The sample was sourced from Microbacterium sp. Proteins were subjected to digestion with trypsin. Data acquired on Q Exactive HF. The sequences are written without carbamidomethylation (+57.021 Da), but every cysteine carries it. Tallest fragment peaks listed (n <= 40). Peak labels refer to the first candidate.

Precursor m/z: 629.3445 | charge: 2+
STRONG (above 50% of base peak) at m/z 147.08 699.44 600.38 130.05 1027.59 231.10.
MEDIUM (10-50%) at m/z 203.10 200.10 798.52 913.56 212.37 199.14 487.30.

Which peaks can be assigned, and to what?
487.30 → y5
600.38 → y6 +I
798.52 → y8 +VV
1027.59 → y10 +ND
231.10 → b2 +TE
203.10 → a2
199.14 → internal-VV

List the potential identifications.
TENDVVIVAAAR
Confidence in the match: high